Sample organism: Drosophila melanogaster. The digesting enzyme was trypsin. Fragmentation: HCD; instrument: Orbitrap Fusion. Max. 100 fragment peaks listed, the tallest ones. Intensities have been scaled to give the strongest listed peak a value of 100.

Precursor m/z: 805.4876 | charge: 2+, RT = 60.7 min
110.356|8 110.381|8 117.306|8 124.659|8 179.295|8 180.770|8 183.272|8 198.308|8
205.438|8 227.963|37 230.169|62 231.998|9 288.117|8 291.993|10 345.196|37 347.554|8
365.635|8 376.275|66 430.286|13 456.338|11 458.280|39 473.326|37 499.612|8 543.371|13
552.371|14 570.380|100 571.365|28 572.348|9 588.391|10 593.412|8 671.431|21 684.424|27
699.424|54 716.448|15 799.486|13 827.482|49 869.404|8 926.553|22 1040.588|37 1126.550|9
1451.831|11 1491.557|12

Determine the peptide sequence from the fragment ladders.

Converting the precursor at m/z 805.4876 (2+) to neutral mass gives 1608.961 Da.

y ions: C-terminus first, starting mass water plus a proton (19.018):
y1 376.275: +357.257 = K(+229.16)
y2 473.326: +97.051 = P
y3 570.380: +97.054 = P
y4 684.424: +114.044 = N
MH+ exceeds the last y ion by 925.54, corresponding to an unread stretch

b series, N-terminal end first, starting from the mass of a proton (1.007):
b1 345.196: +344.189 = D with the terminal +229.16
b2 458.280: +113.084 = L/I
b3 571.365: +113.085 = L/I
b4 699.424: +128.059 = Q
b5 827.482: +128.058 = Q
b6 926.553: +99.071 = V
b7 1040.588: +114.035 = N
Subtract the last b ion from the whole peptide (MH+, less water): 551.37 = an unread stretch

Answer: the peptide is (tmt)-DLLQQVNPPK(tmt), with calculated mass 1608.960 Da. Telling L from I takes more than these masses.

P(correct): 99%
What each peak is: 230.169 is whole tag; 345.196 is b1; 376.275 is y1; 430.286 is a2; 458.280 is b2; 473.326 is y2; 543.371 is a3; 552.371 is y3-H2O; 570.380 is y3; 571.365 is b3; 671.431 is a4; 684.424 is y4; 699.424 is b4; 799.486 is a5; 827.482 is b5; 926.553 is b6; 1040.588 is b7